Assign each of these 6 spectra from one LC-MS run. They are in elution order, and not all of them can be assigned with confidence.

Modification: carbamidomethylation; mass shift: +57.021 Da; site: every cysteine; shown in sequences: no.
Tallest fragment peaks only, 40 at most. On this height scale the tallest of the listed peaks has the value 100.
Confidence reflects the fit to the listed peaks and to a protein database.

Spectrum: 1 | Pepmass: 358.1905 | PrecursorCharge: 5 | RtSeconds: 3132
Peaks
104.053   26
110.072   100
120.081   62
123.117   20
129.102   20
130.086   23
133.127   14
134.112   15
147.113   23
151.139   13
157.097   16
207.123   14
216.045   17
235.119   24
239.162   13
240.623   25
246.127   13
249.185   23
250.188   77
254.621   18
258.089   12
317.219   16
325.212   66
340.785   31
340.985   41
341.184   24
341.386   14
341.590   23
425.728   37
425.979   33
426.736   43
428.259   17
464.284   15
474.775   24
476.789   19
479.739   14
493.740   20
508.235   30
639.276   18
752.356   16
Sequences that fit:
1. SPCLHMLPHLHFGLK [90%]
Ions assigned:
104.053 imm. M
110.072 imm. H
120.081 imm. F
129.102 y(1)-H2O
130.086 y(1)-NH3
147.113 y(1)
157.097 a(2)
317.219 y(3)
340.785 y(14)^5
340.985 y(14)^5 M+1
341.184 y(14)^5 M+2
341.386 y(14)^5 M+3
464.284 y(4)
474.775 y(8)^2
508.235 internal PCLH
639.276 internal PCLHM
752.356 internal PCLHML

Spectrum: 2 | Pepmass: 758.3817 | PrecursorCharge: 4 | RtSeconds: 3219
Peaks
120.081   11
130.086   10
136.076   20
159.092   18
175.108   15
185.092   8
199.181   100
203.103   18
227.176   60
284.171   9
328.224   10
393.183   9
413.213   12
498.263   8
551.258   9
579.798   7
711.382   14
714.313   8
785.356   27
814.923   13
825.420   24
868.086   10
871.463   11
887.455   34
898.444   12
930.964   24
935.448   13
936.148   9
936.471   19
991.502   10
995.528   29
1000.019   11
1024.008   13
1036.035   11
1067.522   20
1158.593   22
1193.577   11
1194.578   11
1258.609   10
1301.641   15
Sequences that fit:
1. ILTTSEDSNAQEIKDIYGLN(+0.98)GQIEHKL [75%]
2. ILTTSEDSNAQEIKDIYGLNGQ(+0.98)IEHKL [10%]
The site of the modification is ambiguous.
Ions assigned, assuming the first:
136.076 imm. Y
175.108 internal TT-CO
185.092 internal TT-H2O
199.181 a(2)
203.103 internal TT
227.176 b(2)
328.224 b(3)
814.923 y(14)^2
868.086 y(23)^3
871.463 y(15)^2
935.448 y(25)^3
991.502 y(17)-NH3^2
1000.019 y(17)^2
1193.577 y(21)^2
1301.641 y(23)^2

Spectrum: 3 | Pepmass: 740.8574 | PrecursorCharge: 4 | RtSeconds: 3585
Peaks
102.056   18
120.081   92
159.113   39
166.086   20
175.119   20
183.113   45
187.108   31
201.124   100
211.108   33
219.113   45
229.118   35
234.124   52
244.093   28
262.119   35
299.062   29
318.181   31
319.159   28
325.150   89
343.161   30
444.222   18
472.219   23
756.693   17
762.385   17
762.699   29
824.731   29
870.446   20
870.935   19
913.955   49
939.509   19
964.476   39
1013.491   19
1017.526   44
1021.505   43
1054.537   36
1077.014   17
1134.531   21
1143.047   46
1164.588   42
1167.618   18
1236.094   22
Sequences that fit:
1. EVNFSVDQNTSSEN(+0.98)KIDFNDFIKRL [75%]
2. EVNFSVDQNTSSENKIDFN(+0.98)DFIKRL [15%]
The site of the modification is ambiguous.
Ions assigned, assuming the first:
102.056 a(1)
120.081 imm. F
159.113 internal SV-CO
187.108 internal SV
201.124 a(2)
211.108 b(2)-H2O
229.118 b(2)
234.124 internal NF-CO
244.093 internal DQ
262.119 internal NF
325.150 b(3)-H2O
343.161 b(3)
472.219 b(4)-H2O
762.385 y(19)^3
870.446 y(14)^2
913.955 y(15)^2
964.476 y(16)^2
1021.505 y(17)^2
1077.014 y(18)-NH3^2
1134.531 y(19)-NH3^2
1143.047 y(19)^2
1167.618 y(9)
1236.094 y(21)^2

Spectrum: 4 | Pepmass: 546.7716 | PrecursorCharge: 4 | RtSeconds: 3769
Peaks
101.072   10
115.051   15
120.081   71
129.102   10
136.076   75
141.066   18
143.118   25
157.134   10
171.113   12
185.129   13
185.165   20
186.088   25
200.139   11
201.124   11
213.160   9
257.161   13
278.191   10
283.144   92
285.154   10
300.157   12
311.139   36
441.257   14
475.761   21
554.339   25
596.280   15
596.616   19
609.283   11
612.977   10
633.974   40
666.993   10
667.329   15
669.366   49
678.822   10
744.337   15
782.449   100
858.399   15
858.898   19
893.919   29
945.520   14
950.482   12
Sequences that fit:
1. GGAVLADIMKDKDNFWM(+15.99)TR [90%]
Ions assigned:
115.051 b(2)
120.081 imm. F
186.088 b(3)
257.161 a(4)
285.154 b(4)
300.157 internal LAD
596.280 y(14)^3
596.616 y(14)^3 M+1
609.283 y(4)
633.974 y(15)^3
666.993 y(16)^3
667.329 y(16)^3 M+1
678.822 y(10)^2
744.337 y(11)^2
858.399 y(13)^2
858.898 y(13)^2 M+1
893.919 y(14)^2

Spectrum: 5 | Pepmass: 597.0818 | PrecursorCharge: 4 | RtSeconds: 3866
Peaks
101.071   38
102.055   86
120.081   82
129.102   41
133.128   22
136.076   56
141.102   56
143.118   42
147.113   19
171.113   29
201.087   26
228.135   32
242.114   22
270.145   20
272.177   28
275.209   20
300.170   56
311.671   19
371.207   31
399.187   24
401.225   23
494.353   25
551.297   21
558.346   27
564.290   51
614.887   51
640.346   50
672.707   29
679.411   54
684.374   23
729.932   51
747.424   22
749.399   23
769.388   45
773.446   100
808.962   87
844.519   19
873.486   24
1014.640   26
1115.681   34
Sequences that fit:
1. IWAPTAEASTELTGLKDVIKKN [99%]
Ions assigned:
102.055 imm. E
143.118 internal GL-CO
171.113 internal GL
201.087 internal AE
270.145 internal APT
272.177 a(2)
300.170 b(2)
371.207 b(3)
399.187 internal PTAE
551.297 b(5)-H2O
558.346 y(10)^2
614.887 y(11)^2
640.346 b(6)
679.411 y(12)^2
729.932 y(13)^2
769.388 b(7)
773.446 y(14)^2
808.962 y(15)^2
844.519 y(7)
873.486 y(16)^2
1014.640 y(9)
1115.681 y(10)

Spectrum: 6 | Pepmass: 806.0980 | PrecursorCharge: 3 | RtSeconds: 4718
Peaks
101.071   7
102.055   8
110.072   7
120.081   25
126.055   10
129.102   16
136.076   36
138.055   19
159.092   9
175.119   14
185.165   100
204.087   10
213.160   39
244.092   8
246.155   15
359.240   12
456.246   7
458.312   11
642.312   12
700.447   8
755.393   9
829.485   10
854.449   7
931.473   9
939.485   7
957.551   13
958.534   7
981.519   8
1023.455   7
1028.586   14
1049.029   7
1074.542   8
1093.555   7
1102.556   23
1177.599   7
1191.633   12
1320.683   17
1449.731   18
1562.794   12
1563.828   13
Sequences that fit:
1. VLGGEVDALLEEYAQ(+0.98)EKVLARL [60%]
2. something else [40%]
Ions assigned:
102.055 imm. E
136.076 imm. Y
185.165 a(2)
213.160 b(2)
244.092 internal GGE
359.240 y(3)
456.246 b(5)
854.449 b(9)
957.551 y(8)
1028.586 y(9)
1093.555 y(20)-H2O^2
1102.556 y(20)^2
1320.683 y(11)
1449.731 y(12)

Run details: Species sampled: Homo sapiens. Experimental condition: strain: Jurkat; extract: K-GG peptide immunoprecipitation; method: SILAC triple labelling (light/medium/heavy), basic reversed-phase fractionation; fraction: basic reversed-phase fraction 2. Fragmentation was done with HCD.